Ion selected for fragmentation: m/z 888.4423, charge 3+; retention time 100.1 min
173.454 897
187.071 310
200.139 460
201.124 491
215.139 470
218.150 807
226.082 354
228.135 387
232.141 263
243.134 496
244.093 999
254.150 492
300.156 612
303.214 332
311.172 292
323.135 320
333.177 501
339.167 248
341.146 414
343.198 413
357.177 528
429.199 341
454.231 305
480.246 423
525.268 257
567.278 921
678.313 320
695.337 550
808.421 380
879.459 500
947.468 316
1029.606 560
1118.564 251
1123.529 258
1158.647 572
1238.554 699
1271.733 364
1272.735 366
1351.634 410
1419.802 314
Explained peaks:
- b2, 187.071
- y2-H2O, 200.139
- y2-NH3, 201.124
- TL internal, 215.139
- y2, 218.150
- LN internal, 228.135
- IE internal, 243.134
- b3, 300.156
- y3, 333.177
- y6-H2O(2+), 339.167
- AGTL internal, 343.198
- b4, 429.199
- y4, 480.246
- y5, 567.278
- y6-NH3, 678.313
- y6, 695.337
- y7, 808.421
- y8, 879.459
- y10, 1123.529
- y11, 1238.554
- y12, 1351.634
First choice: ADIEAGTLALNDKIDEDAIQSFDAK, near certain, 99%
Modified residues: none
Chemical formula: C114H183N29O44
Theoretical neutral mass: 2662.2974 Da
Mass error: +2.9 ppm
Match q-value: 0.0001
Protein: peptidylprolyl isomerase (HMPREF0397_0661, D5RBS6)
Neutral mass: 2662.305 Da
Order not fixed by the main ion series: A1-D2, A5-K13, E16-D17, A24-K25

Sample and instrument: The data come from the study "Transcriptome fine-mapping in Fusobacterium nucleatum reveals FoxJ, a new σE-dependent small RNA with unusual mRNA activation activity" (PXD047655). The sample analysed here came from Fusobacterium nucleatum subsp. nucleatum ATCC 23726. Sample conditions: strain: ATCC 23726; material: cells; genome: NZ_CP028109.1. Protease for the digest: trypsin. Instrument: Orbitrap Fusion, HCD.